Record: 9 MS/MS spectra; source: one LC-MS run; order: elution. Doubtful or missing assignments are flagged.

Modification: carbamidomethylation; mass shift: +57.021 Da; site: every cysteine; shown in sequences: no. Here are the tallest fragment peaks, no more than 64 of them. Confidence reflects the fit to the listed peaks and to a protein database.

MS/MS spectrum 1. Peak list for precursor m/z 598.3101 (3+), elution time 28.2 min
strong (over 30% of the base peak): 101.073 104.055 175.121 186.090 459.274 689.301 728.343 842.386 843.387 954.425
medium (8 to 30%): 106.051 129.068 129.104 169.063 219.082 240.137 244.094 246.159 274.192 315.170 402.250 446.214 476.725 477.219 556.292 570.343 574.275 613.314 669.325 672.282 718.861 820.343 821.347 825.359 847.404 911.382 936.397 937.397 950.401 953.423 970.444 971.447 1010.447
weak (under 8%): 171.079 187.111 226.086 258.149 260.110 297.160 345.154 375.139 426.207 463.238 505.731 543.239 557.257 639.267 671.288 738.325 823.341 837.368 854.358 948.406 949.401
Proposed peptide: VSAVVGTHTHVQTN[Deamidated]DAR
How sure: outside chance
Next best: VSAVVGTHTHVQ[Deamidated]TNDAR - outside chance
Same sequence; the site is what is uncertain.
Ion assignments for the leading candidate:
mz,ion
101.073,immonium Q
175.121,y1
187.111,b2
240.137,b3-H2O
246.159,y2
258.149,b3
669.325,y12^2+
718.861,y13^2+

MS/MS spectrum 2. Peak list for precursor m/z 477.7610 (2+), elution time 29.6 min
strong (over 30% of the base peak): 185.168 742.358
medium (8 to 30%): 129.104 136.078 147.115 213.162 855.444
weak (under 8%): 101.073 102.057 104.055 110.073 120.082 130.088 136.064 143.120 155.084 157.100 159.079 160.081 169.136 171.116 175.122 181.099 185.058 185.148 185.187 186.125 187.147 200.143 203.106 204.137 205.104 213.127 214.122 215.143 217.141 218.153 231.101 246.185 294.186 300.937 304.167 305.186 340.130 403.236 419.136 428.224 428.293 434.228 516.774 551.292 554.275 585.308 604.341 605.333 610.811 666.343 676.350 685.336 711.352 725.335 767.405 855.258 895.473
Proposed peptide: VLGN[Ammonia-loss]GQVER
How sure: uncertain
Next best: VLGNGQ[Ammonia-loss]VER - outside chance
Same sequence; the site is what is uncertain.
Ion assignments for the leading candidate:
mz,ion
101.073,immonium Q
102.057,immonium E
143.120,internal-LG-CO
171.116,internal-LG
175.122,y1
185.168,a2
213.162,b2
304.167,y2
340.130,internal-GN[Ammonia-loss]GQ
403.236,y3
428.224,y8^2+
685.336,y6
725.335,y7-NH3
742.358,y7
855.444,y8

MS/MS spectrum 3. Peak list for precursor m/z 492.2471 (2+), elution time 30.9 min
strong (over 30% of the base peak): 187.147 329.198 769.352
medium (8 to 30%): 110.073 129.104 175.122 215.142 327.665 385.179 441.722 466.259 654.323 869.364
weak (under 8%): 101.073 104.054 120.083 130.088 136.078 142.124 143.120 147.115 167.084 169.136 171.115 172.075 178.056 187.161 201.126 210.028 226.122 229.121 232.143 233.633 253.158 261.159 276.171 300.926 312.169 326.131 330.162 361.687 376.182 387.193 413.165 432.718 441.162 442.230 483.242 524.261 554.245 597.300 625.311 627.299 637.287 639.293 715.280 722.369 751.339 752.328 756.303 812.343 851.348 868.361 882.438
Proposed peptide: TLDGMHPGR
How sure: secure
Next best: none in contention
Backbone bonds with an ion: 8 of 8
Organism: Carnobacterium divergens
Residues the ladder does not order: none
Ion assignments:
mz,ion
104.054,immonium M
110.073,immonium H
175.122,y1
187.147,a2
201.126,internal-LD-CO
215.142,b2
229.121,internal-LD
232.143,y2
233.633,y4^2+
312.169,y3-NH3
326.131,internal-GMH
327.665,y6^2+
329.198,y3
385.179,y7^2+
387.193,b4
432.718,y8-H2O^2+
441.162,internal-DGMH
441.722,y8^2+
466.259,y4
483.242,precursor-H2O^2+
597.300,y5
637.287,b6-H2O
654.323,y6
751.339,y7-H2O
752.328,y7-NH3
769.352,y7
882.438,y8

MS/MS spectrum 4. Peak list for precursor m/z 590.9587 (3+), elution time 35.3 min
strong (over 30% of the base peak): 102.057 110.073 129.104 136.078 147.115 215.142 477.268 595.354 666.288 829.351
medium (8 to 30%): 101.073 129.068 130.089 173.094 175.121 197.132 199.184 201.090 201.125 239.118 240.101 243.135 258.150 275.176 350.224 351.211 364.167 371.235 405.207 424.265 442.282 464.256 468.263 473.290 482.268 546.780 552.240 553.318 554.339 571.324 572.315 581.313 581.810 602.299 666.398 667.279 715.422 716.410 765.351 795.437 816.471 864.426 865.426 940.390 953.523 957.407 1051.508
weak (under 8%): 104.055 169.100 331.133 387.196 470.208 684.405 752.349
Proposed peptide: EIKELAEQYNM[Oxidation]EEK picked at isotope +1
How sure: secure
Next best: none in contention
Backbone bonds with an ion: 9 of 13
Residues the ladder does not order: E1-I2, E4-A6
Ion assignments:
mz,ion
101.073,immonium Q
102.057,a1
104.055,immonium M
129.104,y1-H2O
130.089,y1-NH3
136.078,immonium Y
147.115,y1
215.142,a2
243.135,b2
258.150,y2-H2O
371.235,b3
387.196,y3-H2O
405.207,y3
470.208,y7-H2O^2+
482.268,b4-H2O
552.240,y4
595.354,b5-H2O
666.288,y5
666.398,b6-H2O
684.405,b6
765.351,y6-CH4SO
795.437,b7-H2O
829.351,y6
940.390,y7-NH3
957.407,y7

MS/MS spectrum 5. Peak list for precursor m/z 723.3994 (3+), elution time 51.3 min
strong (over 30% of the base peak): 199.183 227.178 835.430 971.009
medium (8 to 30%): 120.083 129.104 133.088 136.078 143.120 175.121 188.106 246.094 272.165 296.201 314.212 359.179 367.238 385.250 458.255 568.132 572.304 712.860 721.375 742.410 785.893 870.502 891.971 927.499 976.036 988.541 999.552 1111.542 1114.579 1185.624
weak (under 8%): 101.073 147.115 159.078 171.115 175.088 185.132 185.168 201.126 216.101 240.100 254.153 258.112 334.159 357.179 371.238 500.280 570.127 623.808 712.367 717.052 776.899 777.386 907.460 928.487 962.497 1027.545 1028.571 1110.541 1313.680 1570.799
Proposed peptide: LLSAIVEQQADEKGINWPR picked at isotope +1
How sure: secure
Next best: none in contention
Backbone bonds with an ion: 16 of 18
Organism: Carnobacterium divergens
Residues the ladder does not order: G14-I15, W17-P18
Ion assignments:
mz,ion
101.073,immonium Q
143.120,internal-GI-CO
159.078,internal-SA
171.115,internal-GI
175.121,y1
185.132,internal-AI
199.183,a2
201.126,internal-LS
227.178,b2
240.100,internal-EQ-H2O
254.153,internal-LSA-H2O
258.112,internal-EQ
272.165,internal-LSA
296.201,b3-H2O
314.212,b3
357.179,internal-VEQ
367.238,b4-H2O
385.250,b4
458.255,y3
500.280,y8^2+
572.304,y4
712.367,y12-H2O^2+
712.860,y12-NH3^2+
717.052,precursor-H2O^3+
721.375,y12^2+
742.410,y6
776.899,y13-H2O^2+
777.386,y13-NH3^2+
785.893,y13^2+
835.430,y14^2+
870.502,y7
891.971,y15^2+
927.499,y16^2+
962.497,y17-NH3^2+
971.009,y17^2+
999.552,y8
1027.545,y18^2+
1114.579,y9
1185.624,y10
1313.680,y11
1570.799,y13

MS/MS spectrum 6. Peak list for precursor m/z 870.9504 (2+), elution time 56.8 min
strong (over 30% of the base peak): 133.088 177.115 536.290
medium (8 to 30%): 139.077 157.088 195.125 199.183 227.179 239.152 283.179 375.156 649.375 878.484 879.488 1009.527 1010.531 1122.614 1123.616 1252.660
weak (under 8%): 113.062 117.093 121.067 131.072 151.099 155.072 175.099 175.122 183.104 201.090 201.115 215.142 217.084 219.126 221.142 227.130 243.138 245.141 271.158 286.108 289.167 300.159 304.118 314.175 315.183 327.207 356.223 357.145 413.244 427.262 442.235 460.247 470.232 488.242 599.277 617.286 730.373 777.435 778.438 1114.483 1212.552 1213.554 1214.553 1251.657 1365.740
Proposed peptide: ASDTLELMTQLPYTR picked at isotope +2
How sure: secure
Next best: none in contention
Backbone bonds with an ion: 9 of 14
Residues the ladder does not order: A1-T4, P12-T14
Ion assignments:
mz,ion
175.122,y1
286.108,internal-SDT-H2O
304.118,internal-SDT
356.223,internal-LEL
357.145,b4-H2O
375.156,b4
460.247,a5
470.232,b5-H2O
488.242,b5
536.290,y4
599.277,b6-H2O
617.286,b6
649.375,y5
730.373,b7
777.435,y6
778.438,y6 isotope
878.484,y7
879.488,y7 isotope
1009.527,y8
1010.531,y8 isotope
1122.614,y9
1123.616,y9 isotope
1251.657,y10
1252.660,y10 isotope

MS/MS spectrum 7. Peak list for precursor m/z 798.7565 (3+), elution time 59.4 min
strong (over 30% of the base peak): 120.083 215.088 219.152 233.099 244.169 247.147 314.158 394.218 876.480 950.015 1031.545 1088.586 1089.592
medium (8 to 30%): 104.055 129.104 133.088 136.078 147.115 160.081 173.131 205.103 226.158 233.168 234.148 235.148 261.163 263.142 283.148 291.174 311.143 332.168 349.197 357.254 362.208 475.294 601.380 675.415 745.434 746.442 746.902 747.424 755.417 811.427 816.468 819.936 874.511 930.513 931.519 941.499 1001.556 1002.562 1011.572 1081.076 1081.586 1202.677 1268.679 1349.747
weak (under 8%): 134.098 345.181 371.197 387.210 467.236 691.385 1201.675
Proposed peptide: MTVYFLEQLEQHQASLLQSK picked at isotope +1
How sure: secure
Next best: none in contention
Backbone bonds with an ion: 15 of 19
Residues the ladder does not order: M1-T2, E10-Q11, Q13-A14, S15-L16
Ion assignments:
mz,ion
104.055,immonium M
120.083,immonium F
129.104,y1-H2O
136.078,immonium Y
147.115,y1
205.103,a2
215.088,b2-H2O
233.099,b2
233.168,internal-FL-CO
234.148,y2
235.148,internal-VY-CO
261.163,internal-FL
263.142,internal-VY
283.148,internal-YF-CO
311.143,internal-YF
314.158,b3-H2O
332.168,b3
345.181,y3-NH3
362.208,y3
371.197,internal-LEQ
475.294,y4
675.415,y6
691.385,y12^2+
746.902,y13-NH3^2+
755.417,y13^2+
811.427,y14-NH3^2+
819.936,y14^2+
874.511,y8
876.480,y15^2+
941.499,y16-NH3^2+
950.015,y16^2+
1011.572,y9
1031.545,y17^2+
1081.076,y18^2+
1081.586,y18^2+ isotope
1268.679,y11

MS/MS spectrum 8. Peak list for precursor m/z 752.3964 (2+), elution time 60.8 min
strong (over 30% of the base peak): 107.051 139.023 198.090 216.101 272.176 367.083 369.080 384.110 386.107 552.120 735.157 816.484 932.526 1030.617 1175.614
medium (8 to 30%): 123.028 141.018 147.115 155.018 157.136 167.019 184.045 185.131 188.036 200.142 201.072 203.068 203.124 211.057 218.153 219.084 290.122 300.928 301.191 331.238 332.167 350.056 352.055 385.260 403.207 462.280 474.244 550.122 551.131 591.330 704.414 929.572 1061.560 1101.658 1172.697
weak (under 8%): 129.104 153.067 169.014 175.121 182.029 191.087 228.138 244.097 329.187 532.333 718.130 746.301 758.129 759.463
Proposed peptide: GSAINEDILEMIAK
How sure: uncertain
Next best: GSAINDEILEMIAK - outside chance
Another sequence also explains some of the peaks.
Ion assignments for the leading candidate:
mz,ion
129.104,y1-H2O
147.115,y1
198.090,b3-H2O
200.142,y2-H2O
216.101,b3
218.153,y2
301.191,a4
329.187,b4
331.238,y3
462.280,y4
591.330,y5
704.414,y6
932.526,y8
1061.560,y9
1175.614,y10

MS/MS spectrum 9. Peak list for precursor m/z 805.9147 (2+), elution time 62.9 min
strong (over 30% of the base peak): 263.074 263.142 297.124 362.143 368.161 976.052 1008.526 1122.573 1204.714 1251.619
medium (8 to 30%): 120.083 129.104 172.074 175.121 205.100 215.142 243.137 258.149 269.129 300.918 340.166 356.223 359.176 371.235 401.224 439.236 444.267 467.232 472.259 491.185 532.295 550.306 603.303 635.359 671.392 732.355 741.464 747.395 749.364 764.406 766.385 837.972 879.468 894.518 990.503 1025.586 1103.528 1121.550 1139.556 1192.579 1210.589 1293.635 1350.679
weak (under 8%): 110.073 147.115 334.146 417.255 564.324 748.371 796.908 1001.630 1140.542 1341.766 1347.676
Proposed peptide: FGIT[Dehydrated]AMEITDEVFR
How sure: uncertain
Next best: FGITAME[Dehydrated]ITDEVFR - outside chance
Same sequence; the site is what is uncertain.
Ion assignments for the leading candidate:
mz,ion
120.083,immonium F
175.121,y1
205.100,b2
401.224,b4
444.267,a5
472.259,b5
532.295,y4-H2O
550.306,y4
603.303,b6
732.355,b7
748.371,y6-H2O
749.364,y6-NH3
766.385,y6
796.908,precursor-H2O^2+
879.468,y7
990.503,y8-H2O
1121.550,y9-H2O
1139.556,y9
1192.579,y10-H2O
1210.589,y10
1293.635,y11

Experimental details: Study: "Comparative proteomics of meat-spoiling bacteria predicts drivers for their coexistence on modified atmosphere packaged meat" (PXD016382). Experimental condition: material: bacterial cells; medium: meat simulation medium; time: exponential growth phase. Digestion: trypsin. Spectra were recorded on Q Exactive HF-X using HCD fragmentation.